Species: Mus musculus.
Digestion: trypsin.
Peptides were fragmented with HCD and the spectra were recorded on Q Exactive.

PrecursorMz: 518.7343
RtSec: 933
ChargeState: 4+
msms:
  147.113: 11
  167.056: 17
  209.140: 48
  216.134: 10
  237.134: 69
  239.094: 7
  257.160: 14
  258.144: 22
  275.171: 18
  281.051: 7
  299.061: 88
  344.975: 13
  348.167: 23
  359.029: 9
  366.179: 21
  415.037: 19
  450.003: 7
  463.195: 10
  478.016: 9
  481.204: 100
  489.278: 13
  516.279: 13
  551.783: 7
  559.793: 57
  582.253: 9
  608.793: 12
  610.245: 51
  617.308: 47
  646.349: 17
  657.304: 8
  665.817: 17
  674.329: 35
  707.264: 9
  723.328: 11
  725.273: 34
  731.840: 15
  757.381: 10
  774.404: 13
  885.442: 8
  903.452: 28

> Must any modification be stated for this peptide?
Yes, the following: a diglycine remnant of ubiquitin on K14.

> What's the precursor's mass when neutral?
First m/z − 1.00728, then × 4: 2070.908 Da.

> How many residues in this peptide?
Residue count: 16.

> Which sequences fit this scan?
{"HVEDEDNDSKEQEK[GG]QK": "confident, 99%"}

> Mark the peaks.
y1 147.11
y2 275.17
y4 646.35
y5 774.40
y6 903.45
y7++ 516.28
y8++ 559.79
y9++ 617.31
y10++ 674.33
y11++ 731.84
b2 237.13
b3 366.18
b4 481.20
b5 610.25
b6 725.27
y2-H2O 257.16
y2-NH3 258.14
y5-NH3 757.38
y6-H2O 885.44
y9-NH3++ 608.79
y10-NH3++ 665.82
y11-NH3++ 723.33
b3-H2O 348.17
b4-H2O 463.20
b6-H2O 707.26
a2 209.14
a5 582.25
int. SK 216.13

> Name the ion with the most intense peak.
The signal at m/z 481.204 is annotated b4: the first 4 residues (HVED), charge 1+.

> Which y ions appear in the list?
y1, y2, y4, y5, y6, y7, y8, y9, y10 and y11.

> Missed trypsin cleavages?
Uncut after K10; total 1.